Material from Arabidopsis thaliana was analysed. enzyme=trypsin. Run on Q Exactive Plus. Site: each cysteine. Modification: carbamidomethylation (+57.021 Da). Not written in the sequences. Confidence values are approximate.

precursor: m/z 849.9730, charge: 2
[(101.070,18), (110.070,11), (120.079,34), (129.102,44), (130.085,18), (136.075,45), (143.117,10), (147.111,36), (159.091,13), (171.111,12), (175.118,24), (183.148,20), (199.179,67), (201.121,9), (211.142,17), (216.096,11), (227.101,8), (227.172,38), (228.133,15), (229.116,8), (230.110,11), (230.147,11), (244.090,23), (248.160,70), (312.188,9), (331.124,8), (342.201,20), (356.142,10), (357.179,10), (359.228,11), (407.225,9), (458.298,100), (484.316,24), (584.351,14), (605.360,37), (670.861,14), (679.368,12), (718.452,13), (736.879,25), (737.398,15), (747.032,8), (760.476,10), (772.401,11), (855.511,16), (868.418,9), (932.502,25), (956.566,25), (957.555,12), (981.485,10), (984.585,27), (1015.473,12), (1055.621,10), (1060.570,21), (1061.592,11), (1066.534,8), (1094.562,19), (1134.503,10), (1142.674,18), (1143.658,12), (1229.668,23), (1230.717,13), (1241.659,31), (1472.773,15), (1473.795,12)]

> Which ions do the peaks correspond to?
  147.111 y1+
  248.160 y2+
  458.298 y4+
  605.360 y5+
  718.452 y6+
  855.511 y7+
  956.566 y8+
  1055.621 y9+
  1142.674 y10+
  1229.668 y11+
  679.368 y12++
  1472.773 y13+
  736.879 y13++
  227.172 b2+
  342.201 b3+
  981.485 b9+
  1241.659 b11+
  129.102 y1-H2O+
  130.085 y1-NH3+
  230.147 y2-H2O+
  670.861 y12-NH3++
  199.179 a2+
  183.148 int. PI-CO
  201.121 int. VT
  211.142 int. PI
  216.096 int. QS
  229.116 int. LD
  244.090 int. DQ
  312.188 int. PIT
  331.124 int. DQS
  101.070 immonium Q
  110.070 immonium H
  120.079 immonium F

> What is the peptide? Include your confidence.
LLDQSSVTHLFPITK
Conf.: 99%

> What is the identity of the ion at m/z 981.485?
m/z 981.485 is b9+: the first 9 residues (LLDQSSVTH), charge 1+.

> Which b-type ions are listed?
b2, b3, b9 and b11.